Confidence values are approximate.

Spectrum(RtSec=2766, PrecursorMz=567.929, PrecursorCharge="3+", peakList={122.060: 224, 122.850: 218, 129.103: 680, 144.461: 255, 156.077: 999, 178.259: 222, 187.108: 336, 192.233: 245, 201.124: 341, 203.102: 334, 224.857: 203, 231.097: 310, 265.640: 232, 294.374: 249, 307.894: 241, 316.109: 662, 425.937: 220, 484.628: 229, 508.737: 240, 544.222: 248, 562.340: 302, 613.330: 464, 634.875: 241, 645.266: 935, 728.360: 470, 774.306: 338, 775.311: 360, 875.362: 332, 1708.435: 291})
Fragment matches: 156.077 (y1), 187.108 (a2), 201.124 (VT internal), 203.102 (TE-CO internal), 231.097 (TE internal), 316.109 (y2), 544.222 (y4), 645.266 (y5), 728.360 (b7), 774.306 (y6), 875.362 (y7)
Sequences that fit:
1) DVKQEAGVTETDLC[Carbamidomethyl]H, 0.99
Monoisotopic mass: 1700.7676 Da | Share of listed intensity explained: 51% | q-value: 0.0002 | Source protein: Chromatin-remodeling ATPase INO80 (LOC113499600, A0A7E5W5J5) | Protein positions: 915-929 | Species: Trichoplusia ni | Residues the ladder does not order: D1-G7, D12-L13

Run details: Sample source (organism): Trichoplusia ni. Sample details: strain: High Five cells; material: purified recombinant human UBR4/KCMF1/CALM1 complex with copurified insect proteins; extract: HisTrap affinity and size-exclusion purification. Protease for the digest: Asp-N. Spectra were recorded on Orbitrap Exploris 480 using HCD fragmentation.